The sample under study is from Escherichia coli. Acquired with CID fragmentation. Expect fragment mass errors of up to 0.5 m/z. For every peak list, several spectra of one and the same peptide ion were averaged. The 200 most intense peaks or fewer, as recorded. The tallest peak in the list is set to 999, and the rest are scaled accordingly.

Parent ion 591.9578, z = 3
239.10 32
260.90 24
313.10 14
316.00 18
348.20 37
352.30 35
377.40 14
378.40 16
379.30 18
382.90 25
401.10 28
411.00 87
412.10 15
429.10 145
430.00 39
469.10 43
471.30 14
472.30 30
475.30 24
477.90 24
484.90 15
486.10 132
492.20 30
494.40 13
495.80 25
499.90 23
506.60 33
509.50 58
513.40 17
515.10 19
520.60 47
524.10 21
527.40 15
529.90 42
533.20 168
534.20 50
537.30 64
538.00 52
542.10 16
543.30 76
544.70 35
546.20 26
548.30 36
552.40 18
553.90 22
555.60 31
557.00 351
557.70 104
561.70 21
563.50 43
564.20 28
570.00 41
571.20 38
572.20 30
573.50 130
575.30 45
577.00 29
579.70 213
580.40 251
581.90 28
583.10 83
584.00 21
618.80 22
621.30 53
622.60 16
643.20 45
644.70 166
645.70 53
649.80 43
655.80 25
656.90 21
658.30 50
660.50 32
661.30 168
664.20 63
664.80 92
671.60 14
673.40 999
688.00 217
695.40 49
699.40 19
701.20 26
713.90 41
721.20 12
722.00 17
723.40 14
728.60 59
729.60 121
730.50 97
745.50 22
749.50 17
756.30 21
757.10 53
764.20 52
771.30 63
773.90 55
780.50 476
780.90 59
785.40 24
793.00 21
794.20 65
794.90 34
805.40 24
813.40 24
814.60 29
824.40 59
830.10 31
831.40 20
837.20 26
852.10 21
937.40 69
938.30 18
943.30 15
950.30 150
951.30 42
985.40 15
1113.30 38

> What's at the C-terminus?
Residue: lysine (K).

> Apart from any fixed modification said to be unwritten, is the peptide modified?
Yep: cyclised carbamidomethylation on C1.

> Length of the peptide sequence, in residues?
16 residues in total.

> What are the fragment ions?
348.20,y3
533.20,y5
661.30,y6
824.40,y7
937.40,y8
644.70,y11++
673.40,y12++
729.60,y13++
780.50,y14++
429.10,b4
486.10,b5
950.30,b9
557.00,b10++
643.20,y6-H2O
579.70,y10-NH3++ or y10-H2O++
664.80,y12-NH3++ or y12-H2O++
430.00,b4 13C
534.20,y5 13C
938.30,y8 13C
951.30,b9 13C

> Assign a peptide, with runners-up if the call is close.
C(+39.99)ATLGITHLYQGQSNK (99%)

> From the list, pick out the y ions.
y3, y5, y6, y7, y8, y11, y12, y13 and y14.

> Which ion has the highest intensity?
m/z 673.40 represents y12++, namely the last 12 residues (GITHLYQGQSNK), charge 2+.